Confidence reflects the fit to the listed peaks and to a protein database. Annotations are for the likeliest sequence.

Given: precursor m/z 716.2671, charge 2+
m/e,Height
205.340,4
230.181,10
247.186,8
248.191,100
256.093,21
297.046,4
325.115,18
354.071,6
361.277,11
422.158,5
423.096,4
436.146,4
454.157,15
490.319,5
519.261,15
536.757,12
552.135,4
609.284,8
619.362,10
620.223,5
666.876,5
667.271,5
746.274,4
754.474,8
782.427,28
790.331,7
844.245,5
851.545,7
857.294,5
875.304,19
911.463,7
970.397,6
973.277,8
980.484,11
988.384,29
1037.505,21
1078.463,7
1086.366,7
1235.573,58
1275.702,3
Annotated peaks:
230.181 y2-H2O
248.191 y2
256.093 b3-H3PO4
297.046 b2
354.071 b3
361.277 y3
422.158 internal EYE
423.096 b4-H3PO4
490.319 y4
519.261 y9-H3PO4(2+)
552.135 b5-H3PO4
619.362 y5
667.271 parent-H3PO4(2+)
782.427 y6
844.245 b7-H3PO4
911.463 y7
973.277 b8-H3PO4
980.484 y8-H3PO4
1037.505 y9-H3PO4
1078.463 y8
1086.366 b9-H3PO4
Peptide: S(ph)EGS(ph)EYEEIPK(+4)
Conf.: low
Other contenders: S(ph)EGS(ph)EYEELPK(+4), very low
The sequence fits with Ile and with Leu.
Neutral mass: 1430.520 Da

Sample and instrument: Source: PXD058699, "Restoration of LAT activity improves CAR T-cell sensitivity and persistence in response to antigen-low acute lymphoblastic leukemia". In terms of species, the sample is from Homo sapiens. Enzyme used for proteolysis: trypsin. Run on Q Exactive HF-X. Processing: isotope clusters collapsed and converted to charge 1; other peaks left as measured.